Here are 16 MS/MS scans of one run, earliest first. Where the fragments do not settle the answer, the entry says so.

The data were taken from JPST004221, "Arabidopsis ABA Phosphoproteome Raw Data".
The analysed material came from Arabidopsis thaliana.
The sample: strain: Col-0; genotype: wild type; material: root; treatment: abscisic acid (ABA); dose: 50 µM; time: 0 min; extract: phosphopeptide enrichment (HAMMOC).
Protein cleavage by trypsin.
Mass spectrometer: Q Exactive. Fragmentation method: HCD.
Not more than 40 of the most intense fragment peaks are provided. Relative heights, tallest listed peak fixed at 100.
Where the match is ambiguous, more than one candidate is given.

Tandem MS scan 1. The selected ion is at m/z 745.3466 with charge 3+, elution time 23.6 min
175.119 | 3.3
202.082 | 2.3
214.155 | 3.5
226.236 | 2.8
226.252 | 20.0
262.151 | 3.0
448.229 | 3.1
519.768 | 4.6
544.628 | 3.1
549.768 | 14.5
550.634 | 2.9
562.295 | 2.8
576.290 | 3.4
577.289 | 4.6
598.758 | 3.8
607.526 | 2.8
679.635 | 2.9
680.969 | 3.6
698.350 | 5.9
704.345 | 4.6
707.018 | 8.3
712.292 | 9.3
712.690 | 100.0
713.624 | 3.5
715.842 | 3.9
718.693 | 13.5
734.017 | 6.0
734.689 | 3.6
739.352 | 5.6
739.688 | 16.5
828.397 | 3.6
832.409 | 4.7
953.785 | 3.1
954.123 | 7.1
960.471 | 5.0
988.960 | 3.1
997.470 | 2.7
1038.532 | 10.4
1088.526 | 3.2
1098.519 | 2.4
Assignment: SNTSDTRPRT[Phospho]PIHESAATGR (0.55) / SNTS[Phospho]DTRPRTPIHESAATGR (0.20) / SNT[Phospho]SDTRPRTPIHESAATGR (0.05) / SNTSDT[Phospho]RPRTPIHESAATGR (0.05)
What each peak is (first sequence): 175.12 is y1, 562.30 is y6, 828.40 is y8, 1038.53 is y10, 519.77 is y10++, 202.08 is b2, 598.76 is b10++, 1098.52 is b10-H3PO4, 549.77 is b10-H3PO4++, 712.69 is p-H3PO4+++, 739.35 is p-H2O+++

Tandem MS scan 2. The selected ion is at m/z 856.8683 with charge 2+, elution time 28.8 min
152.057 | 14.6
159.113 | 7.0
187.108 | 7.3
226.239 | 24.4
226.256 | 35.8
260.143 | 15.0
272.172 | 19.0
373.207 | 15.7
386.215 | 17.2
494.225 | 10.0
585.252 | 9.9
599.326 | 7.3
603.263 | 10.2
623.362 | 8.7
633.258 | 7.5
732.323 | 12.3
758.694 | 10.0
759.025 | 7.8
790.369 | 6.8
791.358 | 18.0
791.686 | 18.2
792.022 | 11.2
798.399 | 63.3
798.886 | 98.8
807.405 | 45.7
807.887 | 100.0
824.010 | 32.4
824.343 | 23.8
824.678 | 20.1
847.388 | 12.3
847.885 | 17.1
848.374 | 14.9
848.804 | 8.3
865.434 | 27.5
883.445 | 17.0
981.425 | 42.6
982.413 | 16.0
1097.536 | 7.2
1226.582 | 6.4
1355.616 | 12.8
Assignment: MKEEDVSS[Phospho]QNVNPR (0.55) / MKEEDVS[Phospho]SQNVNPR (0.40)
What each peak is (first sequence): 272.17 is y2, 386.22 is y3, 599.33 is y5, 981.43 is y8, 791.36 is y13++, 260.14 is b2, 633.26 is b5, 732.32 is b6, 883.45 is y8-H3PO4, 1097.54 is y10-H3PO4, 1226.58 is y11-H3PO4, 1355.62 is y12-H3PO4, 807.89 is p-H3PO4++

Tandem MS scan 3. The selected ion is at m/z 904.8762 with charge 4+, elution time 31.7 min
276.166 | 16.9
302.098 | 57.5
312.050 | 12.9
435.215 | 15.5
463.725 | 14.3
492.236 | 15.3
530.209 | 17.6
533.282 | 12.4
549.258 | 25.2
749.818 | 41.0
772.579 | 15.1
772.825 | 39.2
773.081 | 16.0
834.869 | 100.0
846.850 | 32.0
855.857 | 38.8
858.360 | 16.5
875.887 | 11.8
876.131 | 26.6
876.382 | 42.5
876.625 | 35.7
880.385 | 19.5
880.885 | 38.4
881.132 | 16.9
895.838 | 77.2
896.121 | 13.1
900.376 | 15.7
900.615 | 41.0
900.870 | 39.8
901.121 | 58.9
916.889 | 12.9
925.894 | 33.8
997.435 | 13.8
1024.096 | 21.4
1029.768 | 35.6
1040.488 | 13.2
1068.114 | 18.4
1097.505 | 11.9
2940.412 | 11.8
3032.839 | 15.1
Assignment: DADIDPNEHSSAGKDQST[Phospho]PGSGGESGGGGGGDNHITR (0.60) / DADIDPNEHS[Phospho]SAGKDQSTPGSGGESGGGGGGDNHITR (0.15) / DADIDPNEHSS[Phospho]AGKDQSTPGSGGESGGGGGGDNHITR (0.10) / DADIDPNEHSSAGKDQS[Phospho]TPGSGGESGGGGGGDNHITR (0.05)
What each peak is (first sequence): 276.17 is y2, 435.22 is y8++, 463.73 is y9++, 492.24 is y10++, 1040.49 is y11, 1097.51 is y12, 549.26 is y12++, 834.87 is y19++, 1029.77 is y32+++, 1068.11 is y33+++, 858.36 is y35++++, 302.10 is b3, 530.21 is b5, 876.38 is y20-H3PO4++, 925.89 is b18-H3PO4++, 880.39 is p-H3PO4++++, 900.38 is p-H2O++++, 900.62 is p-NH3++++, 900.87 is p-NH3++++ isotope, 901.12 is p-NH3++++ 2nd isotope

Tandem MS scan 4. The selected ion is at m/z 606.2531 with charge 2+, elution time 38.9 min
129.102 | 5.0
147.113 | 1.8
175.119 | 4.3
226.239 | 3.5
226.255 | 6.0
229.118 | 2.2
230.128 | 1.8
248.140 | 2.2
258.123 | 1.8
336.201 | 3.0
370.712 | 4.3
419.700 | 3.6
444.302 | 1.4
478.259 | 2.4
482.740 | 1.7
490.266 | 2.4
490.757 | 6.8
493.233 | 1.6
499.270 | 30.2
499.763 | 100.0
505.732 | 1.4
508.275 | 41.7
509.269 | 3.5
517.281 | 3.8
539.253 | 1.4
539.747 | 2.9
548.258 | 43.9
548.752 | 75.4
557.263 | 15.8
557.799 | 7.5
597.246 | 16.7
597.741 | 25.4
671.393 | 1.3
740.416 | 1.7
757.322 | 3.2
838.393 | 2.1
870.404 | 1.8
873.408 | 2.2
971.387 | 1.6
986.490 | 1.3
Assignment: QFS[Phospho]TGS[Phospho]LRR (0.55) / QFS[Phospho]TGS[Phospho]IRR (0.30) / QFS[Phospho]T[Phospho]GSIRR (0.10)
What each peak is (first sequence): 175.12 is y1, 444.30 is y3, 671.39 is y6-H3PO4, 336.20 is y6-H3PO4++, 838.39 is y7-H3PO4, 419.70 is y7-H3PO4++, 493.23 is y8-H3PO4++, 258.12 is b2-H2O, 248.14 is a2, 557.26 is p-H3PO4++, 597.25 is p-H2O++, 597.74 is p-NH3++

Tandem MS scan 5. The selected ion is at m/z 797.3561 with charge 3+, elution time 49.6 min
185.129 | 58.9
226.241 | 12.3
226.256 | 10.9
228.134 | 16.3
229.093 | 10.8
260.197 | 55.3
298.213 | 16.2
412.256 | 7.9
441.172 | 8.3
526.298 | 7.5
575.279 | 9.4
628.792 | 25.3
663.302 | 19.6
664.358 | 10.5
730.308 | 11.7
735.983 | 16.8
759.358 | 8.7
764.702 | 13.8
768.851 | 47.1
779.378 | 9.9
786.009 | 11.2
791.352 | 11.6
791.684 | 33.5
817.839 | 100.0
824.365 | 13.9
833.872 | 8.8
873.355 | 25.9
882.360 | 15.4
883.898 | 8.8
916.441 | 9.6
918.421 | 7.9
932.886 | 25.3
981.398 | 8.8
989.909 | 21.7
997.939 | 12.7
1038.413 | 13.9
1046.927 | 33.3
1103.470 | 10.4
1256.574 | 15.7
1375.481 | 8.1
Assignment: LAINNTEPNS[Phospho]PDQHDSTTDIK (0.99)
PTMs: phosphorylation on S10
Elemental formula: C95H153N28O42P
Error: +1.3 ppm
Matched intensity: 87%
What each peak is: 260.20 is y2, 664.36 is y6, 779.38 is y7, 916.44 is y8, 1256.57 is y11, 628.79 is y11++, 817.84 is y14++, 882.36 is y15++, 932.89 is y16++, 989.91 is y17++, 1046.93 is y18++, 1103.47 is y19++, 735.98 is y19+++, 185.13 is b2, 298.21 is b3, 412.26 is b4, 526.30 is b5, 663.30 is y12-H3PO4++, 768.85 is y14-H3PO4++, 873.36 is y15-H2O++, 883.90 is y16-H3PO4++, 981.40 is y17-NH3++, 997.94 is y18-H3PO4++, 1038.41 is y18-NH3++, 764.70 is p-H3PO4+++, 791.35 is p-H2O+++, 791.68 is p-NH3+++, 228.13 is internal-IN, 229.09 is internal-NN, 441.17 is internal-HDST

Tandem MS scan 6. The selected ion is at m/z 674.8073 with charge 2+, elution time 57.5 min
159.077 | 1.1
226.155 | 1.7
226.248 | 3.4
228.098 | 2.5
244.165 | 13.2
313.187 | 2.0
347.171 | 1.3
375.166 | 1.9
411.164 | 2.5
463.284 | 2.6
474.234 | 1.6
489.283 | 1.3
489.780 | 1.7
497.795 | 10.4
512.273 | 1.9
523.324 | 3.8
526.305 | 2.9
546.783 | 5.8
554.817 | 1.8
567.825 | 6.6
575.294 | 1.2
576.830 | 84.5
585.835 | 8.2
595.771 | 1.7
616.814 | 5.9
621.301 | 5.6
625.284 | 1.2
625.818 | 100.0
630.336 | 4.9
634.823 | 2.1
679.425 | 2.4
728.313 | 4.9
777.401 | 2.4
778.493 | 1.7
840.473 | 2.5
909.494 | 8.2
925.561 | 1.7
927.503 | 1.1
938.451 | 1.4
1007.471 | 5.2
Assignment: TGS[Phospho]FVRPIS[Phospho]PK (0.99)
PTMs: phosphorylation on S3 and phosphorylation on S9
Elemental formula: C54H91N15O21P2
Error: +0.8 ppm
Matched intensity: 56%
What each peak is: 244.17 is y2, 411.16 is y3, 621.30 is y5, 777.40 is y6, 512.27 is y8++, 595.77 is y9++, 159.08 is b2, 728.31 is b6, 938.45 is b8, 226.16 is y2-H2O, 313.19 is y3-H3PO4, 523.32 is y5-H3PO4, 679.43 is y6-H3PO4, 778.49 is y7-H3PO4, 925.56 is y8-H3PO4, 463.28 is y8-H3PO4++, 546.78 is y9-H3PO4++, 575.29 is y10-H3PO4++, 228.10 is b3-H3PO4, 375.17 is b4-H3PO4, 474.23 is b5-H3PO4, 630.34 is b6-H3PO4, 840.47 is b8-H3PO4, 1007.47 is b9-H3PO4, 625.82 is p-H3PO4++

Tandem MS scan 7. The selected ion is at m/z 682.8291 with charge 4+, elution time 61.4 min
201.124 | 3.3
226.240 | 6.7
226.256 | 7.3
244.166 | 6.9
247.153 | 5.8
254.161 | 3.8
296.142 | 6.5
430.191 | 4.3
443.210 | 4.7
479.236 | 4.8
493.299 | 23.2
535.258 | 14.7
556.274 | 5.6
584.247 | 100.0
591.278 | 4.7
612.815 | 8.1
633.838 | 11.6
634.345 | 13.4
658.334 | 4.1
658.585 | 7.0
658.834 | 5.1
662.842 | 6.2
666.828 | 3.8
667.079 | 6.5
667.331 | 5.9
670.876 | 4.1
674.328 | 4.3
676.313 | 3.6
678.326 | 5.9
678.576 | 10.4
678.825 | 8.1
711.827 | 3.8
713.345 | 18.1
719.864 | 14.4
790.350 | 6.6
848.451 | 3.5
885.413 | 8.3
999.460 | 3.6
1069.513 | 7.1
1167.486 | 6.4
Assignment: RPRT[Phospho]PPATPGIVDYQNPDHELM[Oxidation]K (0.90)
PTMs: phosphorylation on T4 and oxidation on M22
Elemental formula: C115H183N34O39PS
Error: +1.2 ppm
Matched intensity: 47%
What each peak is: 885.41 is y7, 443.21 is y7++, 999.46 is y8, 1069.51 is y19++, 713.35 is y19+++, 254.16 is b2, 591.28 is b4, 296.14 is b4++, 479.24 is b8++, 556.27 is b10++, 612.82 is b11++, 719.86 is b13++, 493.30 is b4-H3PO4, 247.15 is b4-H3PO4++, 670.88 is b13-H3PO4++, 658.33 is p-H3PO4++++, 666.83 is p-CH4SO++++, 678.33 is p-H2O++++, 678.58 is p-NH3++++, 658.59 is p-H3PO4++++ isotope, 658.83 is p-H3PO4++++ 2nd isotope, 667.08 is p-CH4SO++++ isotope, 667.33 is p-CH4SO++++ 2nd isotope, 678.83 is p-NH3++++ isotope

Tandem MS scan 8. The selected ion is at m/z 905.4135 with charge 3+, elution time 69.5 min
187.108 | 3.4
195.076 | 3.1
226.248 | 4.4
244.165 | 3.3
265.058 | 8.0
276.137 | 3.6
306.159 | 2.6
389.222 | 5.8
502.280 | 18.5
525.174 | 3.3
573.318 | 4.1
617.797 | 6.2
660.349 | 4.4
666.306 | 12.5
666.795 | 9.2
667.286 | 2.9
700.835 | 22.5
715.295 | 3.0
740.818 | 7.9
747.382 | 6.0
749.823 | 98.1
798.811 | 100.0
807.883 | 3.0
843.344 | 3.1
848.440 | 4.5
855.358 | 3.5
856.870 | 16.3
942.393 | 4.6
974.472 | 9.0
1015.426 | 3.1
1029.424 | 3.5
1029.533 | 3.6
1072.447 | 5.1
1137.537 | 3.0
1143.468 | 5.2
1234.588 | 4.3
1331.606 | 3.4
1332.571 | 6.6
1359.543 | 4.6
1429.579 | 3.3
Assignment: M[Oxidation]KLPLDIDSPTQSENSSSSQQT[Phospho]PK (0.60) / M[Oxidation]KLPLDIDSPTQSENSSSS[Phospho]QQTPK (0.15) / M[Oxidation]KLPLDIDSPTQSENSSS[Phospho]SQQTPK (0.10)
What each peak is (first sequence): 244.17 is y2, 855.36 is y7, 942.39 is y8, 1029.42 is y9, 1143.47 is y10, 1359.54 is y12, 276.14 is b2, 389.22 is b3, 1029.53 is b9

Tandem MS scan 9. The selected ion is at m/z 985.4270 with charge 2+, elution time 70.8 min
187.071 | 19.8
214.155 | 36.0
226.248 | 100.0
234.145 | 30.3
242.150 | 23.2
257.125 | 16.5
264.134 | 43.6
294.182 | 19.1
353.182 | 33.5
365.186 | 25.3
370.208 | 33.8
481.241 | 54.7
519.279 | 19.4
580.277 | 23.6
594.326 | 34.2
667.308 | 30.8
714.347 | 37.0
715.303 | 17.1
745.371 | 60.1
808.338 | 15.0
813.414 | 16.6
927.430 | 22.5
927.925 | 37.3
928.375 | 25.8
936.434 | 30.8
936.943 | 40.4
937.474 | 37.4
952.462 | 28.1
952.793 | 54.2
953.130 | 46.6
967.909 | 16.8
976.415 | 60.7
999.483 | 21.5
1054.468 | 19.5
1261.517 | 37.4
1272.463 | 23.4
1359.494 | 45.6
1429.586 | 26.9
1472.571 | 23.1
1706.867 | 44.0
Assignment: QLGAQLSGSM[Oxidation]S[Phospho]FSSQMSK (0.65) / QLGAQLSGS[Phospho]M[Oxidation]SFSSQMSK (0.30)
What each peak is (first sequence): 234.15 is y2, 365.19 is y3, 580.28 is y5, 667.31 is y6, 1272.46 is y11, 1359.49 is y12, 1472.57 is y13, 242.15 is b2, 370.21 is b4, 1261.52 is y12-H3PO4, 353.18 is b4-NH3, 481.24 is b5-NH3, 594.33 is b6-NH3, 214.16 is a2, 936.43 is p-H3PO4++, 976.42 is p-H2O++, 257.13 is internal-GAQ, 936.94 is p-H3PO4++ isotope

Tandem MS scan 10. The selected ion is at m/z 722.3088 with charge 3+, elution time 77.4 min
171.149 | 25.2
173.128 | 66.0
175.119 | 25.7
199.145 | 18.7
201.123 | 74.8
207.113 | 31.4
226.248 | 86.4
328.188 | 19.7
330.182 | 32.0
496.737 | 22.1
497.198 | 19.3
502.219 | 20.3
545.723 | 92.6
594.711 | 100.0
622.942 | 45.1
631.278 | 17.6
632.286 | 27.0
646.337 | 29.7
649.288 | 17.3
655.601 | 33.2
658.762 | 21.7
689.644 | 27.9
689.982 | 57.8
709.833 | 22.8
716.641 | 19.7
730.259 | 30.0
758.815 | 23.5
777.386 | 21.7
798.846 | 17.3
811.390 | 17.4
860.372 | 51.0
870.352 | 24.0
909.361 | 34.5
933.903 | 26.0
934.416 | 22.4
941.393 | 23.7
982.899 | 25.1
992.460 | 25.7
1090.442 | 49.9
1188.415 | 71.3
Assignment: LSFGDESLKPPPS[Phospho]PGS[Phospho]M[Oxidation]SR (0.55) / LSFGDESLKPPPS[Phospho]PGSM[Oxidation]S[Phospho]R (0.35)
What each peak is (first sequence): 175.12 is y1, 730.26 is y6, 1188.42 is y10, 594.71 is y10++, 658.76 is y11++, 758.82 is y13++, 909.36 is y16++, 982.90 is y17++, 655.60 is y17+++, 201.12 is b2, 649.29 is b6, 632.29 is y6-H3PO4, 497.20 is y9-H3PO4++, 1090.44 is y10-H3PO4, 545.72 is y10-H3PO4++, 709.83 is y13-H3PO4++, 860.37 is y16-H3PO4++, 933.90 is y17-H3PO4++, 330.18 is b3-H2O, 631.28 is b6-H2O, 870.35 is b16-NH3++, 173.13 is a2, 689.64 is p-H3PO4+++, 689.98 is p-H3PO4+++ isotope

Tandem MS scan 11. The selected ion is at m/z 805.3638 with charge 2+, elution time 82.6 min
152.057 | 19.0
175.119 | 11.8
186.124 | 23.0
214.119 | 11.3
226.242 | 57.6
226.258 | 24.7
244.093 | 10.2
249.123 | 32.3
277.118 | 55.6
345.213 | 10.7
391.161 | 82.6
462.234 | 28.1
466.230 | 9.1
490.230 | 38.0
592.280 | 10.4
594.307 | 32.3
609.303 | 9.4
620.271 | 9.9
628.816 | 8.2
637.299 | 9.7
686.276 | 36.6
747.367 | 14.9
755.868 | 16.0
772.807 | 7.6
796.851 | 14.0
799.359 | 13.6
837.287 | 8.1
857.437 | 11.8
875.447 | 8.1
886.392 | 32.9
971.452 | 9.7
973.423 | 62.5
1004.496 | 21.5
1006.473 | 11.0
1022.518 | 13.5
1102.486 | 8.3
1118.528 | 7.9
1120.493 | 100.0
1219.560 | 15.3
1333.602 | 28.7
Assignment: FENVFSSISSS[Phospho]PTK (0.80) / FENVFSSISS[Phospho]SPTK (0.10)
What each peak is (first sequence): 345.21 is y3, 686.28 is y6, 799.36 is y7, 886.39 is y8, 973.42 is y9, 1120.49 is y10, 1219.56 is y11, 1333.60 is y12, 277.12 is b2, 391.16 is b3, 490.23 is b4, 637.30 is b5, 875.45 is y9-H3PO4, 1022.52 is y10-H3PO4, 1102.49 is y10-H2O, 620.27 is b5-NH3, 249.12 is a2, 462.23 is a4, 609.30 is a5, 796.85 is p-NH3++, 186.12 is internal-NV-CO, 214.12 is internal-NV, 244.09 is internal-EN

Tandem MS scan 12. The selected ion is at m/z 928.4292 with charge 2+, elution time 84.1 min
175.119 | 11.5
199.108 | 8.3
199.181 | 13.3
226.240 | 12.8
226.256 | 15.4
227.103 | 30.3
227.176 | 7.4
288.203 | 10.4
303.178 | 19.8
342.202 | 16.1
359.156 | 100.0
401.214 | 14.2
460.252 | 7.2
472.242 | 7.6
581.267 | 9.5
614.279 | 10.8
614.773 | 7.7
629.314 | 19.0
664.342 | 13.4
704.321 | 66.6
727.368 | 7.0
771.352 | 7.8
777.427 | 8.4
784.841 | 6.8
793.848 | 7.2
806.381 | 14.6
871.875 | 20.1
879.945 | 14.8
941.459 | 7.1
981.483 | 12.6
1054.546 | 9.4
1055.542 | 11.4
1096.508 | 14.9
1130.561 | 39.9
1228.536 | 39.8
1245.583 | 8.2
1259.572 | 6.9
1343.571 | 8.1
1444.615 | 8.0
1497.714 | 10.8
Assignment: DIQQEIQDGEVEIPEN (0.90)
PTMs: none
Elemental formula: C77H122N20O33
Error: -2.4 ppm
Matched intensity: 23%
What each peak is: 359.16 is y3, 472.24 is y4, 614.28 is b5, 727.37 is b6, 1497.71 is b13, 342.20 is internal-VEI

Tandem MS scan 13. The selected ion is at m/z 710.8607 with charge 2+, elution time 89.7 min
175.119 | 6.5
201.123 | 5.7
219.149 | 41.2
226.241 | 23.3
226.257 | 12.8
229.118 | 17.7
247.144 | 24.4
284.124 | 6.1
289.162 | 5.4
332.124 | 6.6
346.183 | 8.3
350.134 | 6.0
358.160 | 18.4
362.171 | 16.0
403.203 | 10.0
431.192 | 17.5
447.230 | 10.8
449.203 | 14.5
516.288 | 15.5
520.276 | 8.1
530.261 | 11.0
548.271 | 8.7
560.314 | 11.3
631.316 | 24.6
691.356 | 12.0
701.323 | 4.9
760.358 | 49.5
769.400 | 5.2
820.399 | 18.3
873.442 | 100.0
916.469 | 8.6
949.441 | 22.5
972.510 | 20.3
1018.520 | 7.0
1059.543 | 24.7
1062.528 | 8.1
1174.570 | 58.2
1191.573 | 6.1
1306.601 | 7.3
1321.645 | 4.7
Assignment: VFDSVLEDLNNR (0.99)
PTMs: none
Elemental formula: C61H97N17O22
Error: +5.2 ppm
Matched intensity: 69%
What each peak is: 175.12 is y1, 289.16 is y2, 403.20 is y3, 516.29 is y4, 631.32 is y5, 760.36 is y6, 873.44 is y7, 972.51 is y8, 1059.54 is y9, 1174.57 is y10, 1321.65 is y11, 247.14 is b2, 362.17 is b3, 449.20 is b4, 548.27 is b5, 431.19 is b4-H2O, 530.26 is b5-H2O, 219.15 is a2, 520.28 is a5, 332.12 is internal-FDS-H2O, 350.13 is internal-FDS
Likely also present: IDELEEMLTGNR [z=2] - 229.12 is b2, 346.18 is y3, 358.16 is b3, 447.23 is y4, 560.31 is y5, 691.36 is y6, 820.40 is y7, 949.44 is y8, 1062.53 is y9, 1191.57 is y10, 1306.60 is y11

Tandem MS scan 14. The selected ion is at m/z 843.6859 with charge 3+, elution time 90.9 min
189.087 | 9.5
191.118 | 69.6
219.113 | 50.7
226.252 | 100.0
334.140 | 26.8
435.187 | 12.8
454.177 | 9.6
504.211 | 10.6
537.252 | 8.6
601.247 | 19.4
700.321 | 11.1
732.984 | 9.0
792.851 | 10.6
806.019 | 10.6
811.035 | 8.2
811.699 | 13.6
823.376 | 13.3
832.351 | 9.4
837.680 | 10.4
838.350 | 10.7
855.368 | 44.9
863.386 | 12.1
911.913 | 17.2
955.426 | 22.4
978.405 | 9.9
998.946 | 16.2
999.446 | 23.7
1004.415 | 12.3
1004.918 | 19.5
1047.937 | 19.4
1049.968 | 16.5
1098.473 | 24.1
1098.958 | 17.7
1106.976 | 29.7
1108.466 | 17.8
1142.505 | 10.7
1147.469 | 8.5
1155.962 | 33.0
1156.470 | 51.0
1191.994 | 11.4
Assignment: FADTSSLGS[Phospho]YANKEDYVFM[Oxidation]C[Carbamidomethyl]K (0.99)
PTMs: phosphorylation on S9, oxidation on M19 and carbamidomethylation on C20
Elemental formula: C107H158N25O40PS2
Error: +3.2 ppm
Matched intensity: 69%
What each peak is: 454.18 is y3, 601.25 is y4, 700.32 is y5, 863.39 is y6, 978.41 is y7, 1004.42 is y16++, 1047.94 is y17++, 1155.96 is y19++, 219.11 is b2, 334.14 is b3, 435.19 is b4, 537.25 is y4-CH4SO, 855.37 is y14-H3PO4++, 911.91 is y15-H3PO4++, 955.43 is y16-H3PO4++, 998.95 is y17-H3PO4++, 1106.98 is y19-H3PO4++, 1147.47 is y19-NH3++, 1142.51 is y20-H3PO4++, 504.21 is b5-H2O, 191.12 is a2, 811.04 is p-H3PO4+++, 837.68 is p-H2O+++, 189.09 is internal-TS, 999.45 is y17-H3PO4++ isotope, 1004.92 is y16++ isotope, 1156.47 is y19++ isotope

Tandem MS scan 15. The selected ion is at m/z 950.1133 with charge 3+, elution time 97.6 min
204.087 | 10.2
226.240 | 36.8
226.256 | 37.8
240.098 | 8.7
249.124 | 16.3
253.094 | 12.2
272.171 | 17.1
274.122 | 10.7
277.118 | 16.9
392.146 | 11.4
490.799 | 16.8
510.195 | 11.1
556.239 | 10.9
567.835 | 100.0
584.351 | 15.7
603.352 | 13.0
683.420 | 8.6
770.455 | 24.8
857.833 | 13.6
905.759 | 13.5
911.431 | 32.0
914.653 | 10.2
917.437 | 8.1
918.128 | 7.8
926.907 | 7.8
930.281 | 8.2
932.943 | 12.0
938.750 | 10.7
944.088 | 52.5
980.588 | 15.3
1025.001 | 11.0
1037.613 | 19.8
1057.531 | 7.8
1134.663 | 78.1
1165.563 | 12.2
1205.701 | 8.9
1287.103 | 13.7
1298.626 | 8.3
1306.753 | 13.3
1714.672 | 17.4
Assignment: FEDQS[Phospho]ETSSSHGGITAPGPISVAQLPR (0.25) / FEDQSETSSS[Phospho]HGGITAPGPISVAQLPR (0.20) / FEDQSETSS[Phospho]SHGGITAPGPISVAQLPR (0.15) / FEDQSETS[Phospho]SSHGGITAPGPISVAQLPR (0.15)
What each peak is (first sequence): 272.17 is y2, 584.35 is y5, 683.42 is y6, 770.46 is y7, 980.59 is y9, 490.80 is y9++, 1037.61 is y10, 1134.66 is y11, 567.84 is y11++, 1205.70 is y12, 603.35 is y12++, 1306.75 is y13, 277.12 is b2, 392.15 is b3, 1714.67 is b16, 857.83 is b16++, 249.12 is a2

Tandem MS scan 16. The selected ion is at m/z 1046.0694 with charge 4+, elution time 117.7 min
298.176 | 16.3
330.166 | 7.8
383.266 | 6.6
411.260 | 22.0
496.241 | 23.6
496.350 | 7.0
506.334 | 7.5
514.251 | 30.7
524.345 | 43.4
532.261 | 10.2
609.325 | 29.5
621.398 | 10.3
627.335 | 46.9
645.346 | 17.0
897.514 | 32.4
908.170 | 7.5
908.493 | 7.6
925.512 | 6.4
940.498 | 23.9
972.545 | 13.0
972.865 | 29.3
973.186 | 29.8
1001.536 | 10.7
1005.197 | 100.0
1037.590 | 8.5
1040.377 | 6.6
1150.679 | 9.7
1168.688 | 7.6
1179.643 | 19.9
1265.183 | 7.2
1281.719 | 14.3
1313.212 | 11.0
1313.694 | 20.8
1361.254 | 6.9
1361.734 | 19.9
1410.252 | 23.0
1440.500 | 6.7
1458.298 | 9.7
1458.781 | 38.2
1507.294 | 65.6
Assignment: SIETTIPSIILPPPPPGPLSPVTTAQKS[Phospho]PSSLPPSLSLQR (0.45) / SIETTIPSIILPPPPPGPLS[Phospho]PVTTAQKSPSSLPPSLSLQR (0.35)
What each peak is (first sequence): 897.51 is y8, 1281.72 is y12, 1361.73 is y26++, 1410.25 is y27++, 940.50 is y27+++, 1458.78 is y28++, 1507.29 is y29++, 1005.20 is y29+++, 1179.64 is y34+++, 330.17 is b3, 532.26 is b5, 645.35 is b6, 1168.69 is b11, 1361.25 is y27-H3PO4++, 1458.30 is y29-H3PO4++, 514.25 is b5-H2O, 627.34 is b6-H2O, 1037.59 is b10-H2O, 1150.68 is b11-H2O, 298.18 is internal-IPS, 411.26 is internal-IPSI, 524.35 is internal-PSIIL, 621.40 is internal-PSIILP